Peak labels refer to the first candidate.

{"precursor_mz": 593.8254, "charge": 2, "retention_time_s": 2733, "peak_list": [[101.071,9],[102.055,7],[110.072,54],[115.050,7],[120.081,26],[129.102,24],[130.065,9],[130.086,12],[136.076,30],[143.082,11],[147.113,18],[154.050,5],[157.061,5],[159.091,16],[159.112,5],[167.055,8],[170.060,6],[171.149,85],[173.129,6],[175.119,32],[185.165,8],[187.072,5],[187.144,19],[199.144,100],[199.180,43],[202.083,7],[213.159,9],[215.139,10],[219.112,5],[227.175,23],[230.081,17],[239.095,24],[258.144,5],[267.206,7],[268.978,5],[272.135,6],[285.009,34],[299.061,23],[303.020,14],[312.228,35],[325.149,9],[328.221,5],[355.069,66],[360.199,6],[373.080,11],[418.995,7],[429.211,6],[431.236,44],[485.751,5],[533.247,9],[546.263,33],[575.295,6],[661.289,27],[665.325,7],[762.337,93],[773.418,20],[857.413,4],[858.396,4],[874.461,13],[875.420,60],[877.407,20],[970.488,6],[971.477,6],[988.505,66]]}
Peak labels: 175.119 is y1; 360.199 is y3; 431.236 is y4; 546.263 is y5; 661.289 is y6; 762.337 is y7; 875.420 is y8; 988.505 is y9; 199.144 is b2; 312.228 is b3; 272.135 is y2-NH3; 857.413 is y8-H2O; 858.396 is y8-NH3; 429.211 is y8-H2O++; 970.488 is y9-H2O; 971.477 is y9-NH3; 485.751 is y9-H2O++; 171.149 is a2; 143.082 is internal-AA; 185.165 is internal-VL-CO; 187.072 is internal-DA; 187.144 is internal-LT-CO; 199.180 is internal-LL-CO; 213.159 is internal-VL; 215.139 is internal-LT; 227.175 is internal-LL; 328.221 is internal-LLT
Candidate peptides:
1) VVLLTDDAANR (prob. 99%)
Mods: none | Elemental formula: C50H87N15O18 | Theoretical neutral mass: 1185.6354 Da | Mass error: +0.8 ppm | Intensity explained: 58% | Bonds covered: 8 of 10 | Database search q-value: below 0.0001 | Measured neutral mass: 1185.636 Da | Stretches of unproven order: A9-N10

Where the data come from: Sample from Drosophila melanogaster. Digestion protease: trypsin. The mass spectrometer used was Q Exactive, with HCD as the fragmentation method.